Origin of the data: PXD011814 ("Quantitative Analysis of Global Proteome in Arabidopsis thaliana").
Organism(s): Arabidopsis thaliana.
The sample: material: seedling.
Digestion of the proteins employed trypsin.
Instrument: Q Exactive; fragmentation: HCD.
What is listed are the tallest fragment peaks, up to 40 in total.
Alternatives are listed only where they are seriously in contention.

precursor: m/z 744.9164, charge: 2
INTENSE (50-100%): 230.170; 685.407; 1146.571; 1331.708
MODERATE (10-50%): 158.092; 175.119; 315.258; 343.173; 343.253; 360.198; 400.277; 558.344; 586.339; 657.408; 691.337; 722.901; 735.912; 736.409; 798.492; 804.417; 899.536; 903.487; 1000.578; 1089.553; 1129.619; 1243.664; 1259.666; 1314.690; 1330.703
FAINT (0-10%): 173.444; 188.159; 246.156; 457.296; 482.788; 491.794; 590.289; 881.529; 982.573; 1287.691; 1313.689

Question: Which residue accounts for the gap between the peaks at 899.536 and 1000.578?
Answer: The spacing comes out at 101.042. That corresponds to threonine (T), residue mass 101.048.

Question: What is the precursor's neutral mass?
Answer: The neutral mass is 1487.818 Da, from (m/z − 1.00728) × 2.

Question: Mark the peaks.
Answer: 175.12 [y1 +R] | 246.16 [y2 +A] | 360.20 [y3 +N] | 590.29 [y5 +TE] | 691.34 [y6 +T] | 804.42 [y7 +L] | 903.49 [y8 +V] | 1089.55 [y10 +GE] | 1146.57 [y11 +G] | 343.25 [b1 +(+229.16)-L] | 400.28 [b2 +G] | 457.30 [b3 +G] | 586.34 [b4 +E] | 685.41 [b5 +V] | 798.49 [b6 +L] | 899.54 [b7 +T] | 1000.58 [b8 +T] | 1129.62 [b9 +E] | 1243.66 [b10 +N] | 1314.69 [b11 +A] | 158.09 [y1-NH3] | 343.17 [y3-NH3] | 881.53 [b7-H2O] | 982.57 [b8-H2O] | 315.26 [a1] | 558.34 [a4] | 657.41 [a5] | 735.91 [precursor-H2O²⁺] | 736.41 [precursor-NH3²⁺] | 230.17 [whole tag]

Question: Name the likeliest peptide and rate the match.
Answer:
#1 (+229.16)-LGGEVLTTENAR	99%

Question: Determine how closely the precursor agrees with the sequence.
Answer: Computed m/z 744.9146, giving +2.4 ppm error.

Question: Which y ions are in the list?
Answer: y1, y2, y3, y5, y6, y7, y8, y10 and y11.

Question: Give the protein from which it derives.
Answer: Aspartate carbamoyltransferase, chloroplastic (PYRB, P49077), residues 148 to 159 (not unique: other genes encoding it, 2).

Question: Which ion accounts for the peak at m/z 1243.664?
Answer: The annotation at m/z 1243.664 is b10, which stands for the first 10 residues (LGGEVLTTEN), charge 1+.